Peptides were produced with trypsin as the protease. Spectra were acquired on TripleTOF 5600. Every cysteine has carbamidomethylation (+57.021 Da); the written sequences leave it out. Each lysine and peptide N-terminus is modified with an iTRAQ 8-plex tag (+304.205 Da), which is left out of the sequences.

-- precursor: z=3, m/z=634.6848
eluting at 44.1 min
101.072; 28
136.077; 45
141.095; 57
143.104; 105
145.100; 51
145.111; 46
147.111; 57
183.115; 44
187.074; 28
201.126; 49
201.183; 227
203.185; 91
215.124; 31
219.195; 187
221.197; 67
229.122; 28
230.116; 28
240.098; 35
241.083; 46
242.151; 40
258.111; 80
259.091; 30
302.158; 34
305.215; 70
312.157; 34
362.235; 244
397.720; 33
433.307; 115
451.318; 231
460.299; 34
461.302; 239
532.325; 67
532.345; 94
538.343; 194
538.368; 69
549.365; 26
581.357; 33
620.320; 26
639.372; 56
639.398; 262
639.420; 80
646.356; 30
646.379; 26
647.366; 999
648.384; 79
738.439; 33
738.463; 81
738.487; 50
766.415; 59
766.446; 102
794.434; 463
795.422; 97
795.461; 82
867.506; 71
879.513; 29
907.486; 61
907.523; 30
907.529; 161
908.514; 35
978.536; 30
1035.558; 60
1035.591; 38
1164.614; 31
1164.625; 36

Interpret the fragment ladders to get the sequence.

Neutral mass 1901.033 Da (precursor m/z 634.6848, 3+).

y ladder from the C-terminus, baseline water + proton = 19.018:
y1 451.318: +432.300 = K(+304.21)
y2 538.343: +87.025 = S
y3 639.398: +101.055 = T
y4 738.463: +99.065 = V
y5 867.506: +129.043 = E
Remaining mass between the last y ion and MH+: 1034.53 = a stretch that the mass alone does not identify

b ions in order from the N-terminus, measured from a proton (1.007):
b1 362.235: +361.228 = G with the terminal +304.21
b2 461.302: +99.067 = V
b3 532.345: +71.043 = A
b4 647.366: +115.021 = D
b5 794.434: +147.068 = F
b6 907.523: +113.089 = L/I
b7 1035.591: +128.068 = Q
b8 1164.625: +129.034 = E

The spectrum matches GVADFLQEVTSK, whose calculated mass is 1901.072 Da. Telling L from I takes more than these masses.

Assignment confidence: high, 99%
Annotation: b4 at 647.366, b5 at 794.434, y3 at 639.398, b1 at 362.235, b2 at 461.302, y1 at 451.318, y2 at 538.343, a2 at 433.307, b3 at 532.345, y4 at 738.463, y5 at 867.506, whole tag at 305.215, internal LQ at 242.151, b7 at 1035.591, b8 at 1164.625, b6 at 907.523, y6-NH3 at 978.536, Imm-Q at 101.072